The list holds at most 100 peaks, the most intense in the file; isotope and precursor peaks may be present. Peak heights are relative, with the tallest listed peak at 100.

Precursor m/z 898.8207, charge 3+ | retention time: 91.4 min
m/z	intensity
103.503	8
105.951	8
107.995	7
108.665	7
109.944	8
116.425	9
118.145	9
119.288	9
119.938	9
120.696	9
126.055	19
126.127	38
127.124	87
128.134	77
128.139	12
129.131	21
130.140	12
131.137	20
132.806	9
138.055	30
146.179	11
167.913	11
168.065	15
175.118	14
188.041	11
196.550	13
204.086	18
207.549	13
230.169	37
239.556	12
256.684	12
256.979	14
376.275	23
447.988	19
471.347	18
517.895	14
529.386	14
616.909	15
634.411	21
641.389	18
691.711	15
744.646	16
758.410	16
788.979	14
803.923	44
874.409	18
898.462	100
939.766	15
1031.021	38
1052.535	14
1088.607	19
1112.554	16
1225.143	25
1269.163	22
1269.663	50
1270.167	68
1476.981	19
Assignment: LK(+229.16)YPLEDFVK(+229.16)ENQQEEAR (90%)
Chemical formula: C115[13C]8H194N28[15N]2O37
Monoisotopic mass: 2693.4430 Da
Precursor mass error: -1.0 ppm
Intensity explained: 40%
Source protein: 4-aminobutyrate aminotransferase, mitochondrial (ABAT, A0ABI7WPM3)
Residues: 251-268
Measured neutral mass: 2693.440 Da
Ions assigned: [(126.127, "reporter"), (127.124, "reporter"), (128.134, "reporter"), (128.139, "reporter"), (129.131, "reporter"), (130.140, "reporter"), (131.137, "reporter"), (175.118, "y1"), (230.169, "cleaved tag"), (471.347, "b2"), (634.411, "b3"), (803.923, "y11^2"), (1031.021, "y15^2"), (1088.607, "b7"), (1112.554, "y16^2"), (1225.143, "b16^2")]

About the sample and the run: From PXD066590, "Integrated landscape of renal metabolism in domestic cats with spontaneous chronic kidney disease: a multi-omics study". The sample was prepared from Felis catus. Experimental condition: material: kidney cortex. Proteins were subjected to digestion with trypsin. Recorded on Orbitrap Fusion Lumos.